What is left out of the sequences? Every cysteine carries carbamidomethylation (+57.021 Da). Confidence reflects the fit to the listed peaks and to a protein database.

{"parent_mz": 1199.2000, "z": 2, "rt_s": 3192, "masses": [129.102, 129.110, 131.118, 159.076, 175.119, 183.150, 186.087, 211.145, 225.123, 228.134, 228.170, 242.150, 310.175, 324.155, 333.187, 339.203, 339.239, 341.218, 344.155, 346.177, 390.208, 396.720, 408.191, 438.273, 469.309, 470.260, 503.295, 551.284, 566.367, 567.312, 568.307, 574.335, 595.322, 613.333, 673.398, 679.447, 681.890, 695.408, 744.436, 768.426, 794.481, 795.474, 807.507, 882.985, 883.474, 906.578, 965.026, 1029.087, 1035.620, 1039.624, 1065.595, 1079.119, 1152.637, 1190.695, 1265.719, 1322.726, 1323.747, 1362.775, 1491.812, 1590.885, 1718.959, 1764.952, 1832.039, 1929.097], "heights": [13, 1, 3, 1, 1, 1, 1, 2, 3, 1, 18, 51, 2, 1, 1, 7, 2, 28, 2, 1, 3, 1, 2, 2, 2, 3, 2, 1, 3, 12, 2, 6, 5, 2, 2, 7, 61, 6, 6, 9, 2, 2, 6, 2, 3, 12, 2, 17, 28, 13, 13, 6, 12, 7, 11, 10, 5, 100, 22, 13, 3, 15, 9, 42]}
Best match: LQVKPLQVEPPEPVVAVALGASR
Reliability: 99%
Explained intensity: 80%
Bonds covered: 17 of 22
Protein match: Mucosal addressin cell adhesion molecule 1 (MADCAM1, Q13477)
Species: Homo sapiens
Measured neutral mass: 2396.385 Da
Residues the ladder does not order: L1-Q2, P11-E12, P13-V15, A21-S22
Fragment matches: 175.119 is y1; 333.187 is y3; 390.208 is y4; 503.295 is y5; 574.335 is y6; 673.398 is y7; 744.436 is y8; 1039.624 is y11; 1265.719 is y13; 1362.775 is y14; 681.890 is y14(2+); 1491.812 is y15; 1590.885 is y16; 1718.959 is y17; 1832.039 is y18; 1929.097 is y19; 1029.087 is y20(2+); 242.150 is b2; 341.218 is b3; 469.309 is b4; 566.367 is b5; 679.447 is b6; 807.507 is b7; 906.578 is b8; 1035.620 is b9; 225.123 is b2-NH3; 1190.695 is precursor-NH3(2+); 159.076 is internal AS; 183.150 is internal PL-CO; 211.145 is internal PL; 228.134 is internal QV; 228.170 is internal VK; 324.155 is internal EPP; 339.203 is internal PLQ; 339.239 is internal KPL; 438.273 is internal PLQV; 470.260 is internal LQVE; 567.312 is internal PLQVE

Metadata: Origin (species): Homo sapiens. The data were collected using HCD fragmentation.